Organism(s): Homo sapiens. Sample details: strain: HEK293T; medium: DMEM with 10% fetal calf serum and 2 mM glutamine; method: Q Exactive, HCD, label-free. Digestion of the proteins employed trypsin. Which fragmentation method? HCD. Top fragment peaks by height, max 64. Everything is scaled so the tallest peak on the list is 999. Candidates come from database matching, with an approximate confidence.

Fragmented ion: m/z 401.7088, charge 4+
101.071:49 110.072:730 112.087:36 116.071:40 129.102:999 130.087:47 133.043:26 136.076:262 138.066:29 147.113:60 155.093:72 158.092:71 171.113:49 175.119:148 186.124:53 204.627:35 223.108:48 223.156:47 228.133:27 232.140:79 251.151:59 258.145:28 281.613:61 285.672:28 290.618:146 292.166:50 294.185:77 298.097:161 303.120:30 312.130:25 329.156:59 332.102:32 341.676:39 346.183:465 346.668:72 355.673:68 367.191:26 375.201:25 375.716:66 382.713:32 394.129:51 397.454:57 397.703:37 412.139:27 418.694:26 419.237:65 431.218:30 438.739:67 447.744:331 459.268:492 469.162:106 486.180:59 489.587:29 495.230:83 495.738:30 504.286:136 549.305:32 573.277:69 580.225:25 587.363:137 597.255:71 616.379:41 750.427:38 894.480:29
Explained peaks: 175.12 y1 | 232.14 y2 | 346.18 y3 | 459.27 y4 | 587.36 y5 | 294.19 y5++ | 750.43 y6 | 375.72 y6++ | 419.24 y7++ | 894.48 y8 | 447.74 y8++ | 504.29 y9++ | 489.59 y13+++ | 298.10 b2 | 412.14 b3 | 469.16 b4 | 597.26 b5 | 355.67 b6++ | 573.28 b10++ | 158.09 y1-NH3 | 329.16 y3-NH3 | 285.67 y5-NH3++ | 438.74 y8-H2O++ | 394.13 b3-H2O | 580.23 b5-NH3 | 290.62 b5-NH3++ | 346.67 b6-H2O++ | 418.69 b8-H2O++ | 397.45 p-NH3++++ | 171.11 internal-LG | 186.12 internal-GK | 228.13 internal-IN | 258.15 internal-LGS | 292.17 internal-YK | 332.10 internal-C(cam)NG | 110.07 immonium H | 112.09 immonium R-NH3 | 133.04 immonium C(cam) | 136.08 immonium Y | 397.70 p-NH3++++ M+1
Peptide call: HC(cam)NGKLGSYKINGR, 99%
Modified residues: carbamidomethylation on C2; Elemental formula: C67H110N24O20S; Calculated monoisotopic mass: 1602.8049 Da; Matched intensity: 69%; Backbone bonds with an ion: 13 of 13; Protein match: Egl nine homolog 1 (EGLN1, Q9GZT9); Species: Homo sapiens